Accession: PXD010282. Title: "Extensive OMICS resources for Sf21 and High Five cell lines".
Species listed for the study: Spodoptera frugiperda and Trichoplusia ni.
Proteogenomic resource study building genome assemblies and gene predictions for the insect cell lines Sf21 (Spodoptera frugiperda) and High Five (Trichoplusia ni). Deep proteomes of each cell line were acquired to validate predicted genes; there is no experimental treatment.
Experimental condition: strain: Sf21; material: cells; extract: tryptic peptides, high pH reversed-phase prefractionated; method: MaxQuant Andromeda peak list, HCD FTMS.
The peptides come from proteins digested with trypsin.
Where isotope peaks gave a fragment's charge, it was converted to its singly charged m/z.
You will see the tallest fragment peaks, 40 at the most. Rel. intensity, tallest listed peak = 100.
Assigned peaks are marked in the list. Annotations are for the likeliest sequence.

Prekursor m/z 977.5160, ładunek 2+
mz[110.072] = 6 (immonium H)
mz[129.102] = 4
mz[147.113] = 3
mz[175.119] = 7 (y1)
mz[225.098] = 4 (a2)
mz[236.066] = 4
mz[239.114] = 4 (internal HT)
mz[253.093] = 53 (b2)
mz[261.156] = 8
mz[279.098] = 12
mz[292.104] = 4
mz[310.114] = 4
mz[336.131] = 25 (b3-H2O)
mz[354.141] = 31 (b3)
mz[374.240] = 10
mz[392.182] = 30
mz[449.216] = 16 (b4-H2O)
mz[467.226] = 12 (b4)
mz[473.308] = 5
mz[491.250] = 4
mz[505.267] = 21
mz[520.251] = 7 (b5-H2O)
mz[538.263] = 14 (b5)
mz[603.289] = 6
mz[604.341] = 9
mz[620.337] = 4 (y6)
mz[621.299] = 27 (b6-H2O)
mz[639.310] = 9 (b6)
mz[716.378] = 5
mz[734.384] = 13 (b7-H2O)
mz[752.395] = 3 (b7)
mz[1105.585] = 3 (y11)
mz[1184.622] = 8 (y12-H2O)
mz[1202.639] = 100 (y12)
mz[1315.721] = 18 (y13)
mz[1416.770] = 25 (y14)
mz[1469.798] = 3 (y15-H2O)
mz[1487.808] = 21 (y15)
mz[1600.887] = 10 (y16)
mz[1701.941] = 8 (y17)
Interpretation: DHTLATLPEGSVIGTSSLR (0.99)
Mods: none; Calculated monoisotopic mass: 1953.0167 Da; Share of listed intensity explained: 78%; Backbone bonds with an ion: 9 of 18; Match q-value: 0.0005; Measured neutral mass: 1953.017 Da; Residues the ladder does not order: D1-H2, E9-I13, G14-L18